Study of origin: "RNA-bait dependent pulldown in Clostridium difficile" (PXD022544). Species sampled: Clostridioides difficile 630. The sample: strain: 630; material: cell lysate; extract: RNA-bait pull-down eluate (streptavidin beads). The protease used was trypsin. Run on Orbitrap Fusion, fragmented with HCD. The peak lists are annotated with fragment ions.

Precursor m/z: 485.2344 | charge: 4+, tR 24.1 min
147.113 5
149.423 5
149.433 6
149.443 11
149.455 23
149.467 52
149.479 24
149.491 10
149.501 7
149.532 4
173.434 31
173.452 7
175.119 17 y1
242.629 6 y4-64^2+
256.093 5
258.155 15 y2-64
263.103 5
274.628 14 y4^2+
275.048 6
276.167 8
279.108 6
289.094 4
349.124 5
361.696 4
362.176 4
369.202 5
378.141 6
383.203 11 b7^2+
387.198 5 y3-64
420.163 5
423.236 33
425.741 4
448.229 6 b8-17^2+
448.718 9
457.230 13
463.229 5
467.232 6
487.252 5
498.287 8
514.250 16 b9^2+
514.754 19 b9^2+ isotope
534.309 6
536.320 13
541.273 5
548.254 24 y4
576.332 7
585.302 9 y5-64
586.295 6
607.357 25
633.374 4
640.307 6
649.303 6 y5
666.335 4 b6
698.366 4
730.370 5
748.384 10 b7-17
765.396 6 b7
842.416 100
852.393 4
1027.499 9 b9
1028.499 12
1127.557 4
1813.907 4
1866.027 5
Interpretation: KTHNQGVFDVYTPEM[Oxidation]R, 90%
Calculated monoisotopic mass: 1936.9101 Da | Precursor mass error: -0.9 ppm | Share of listed intensity explained: 25% | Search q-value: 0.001 | Source protein: Formate acetyltransferase (plfB, Q189V5) | Position in protein: 135-150 | Protein's organism: Clostridioides difficile | Observed mass: 1936.908 Da | Order not shown by the fragments: K1-G6, F8-D9, V10-Y11, P13-M15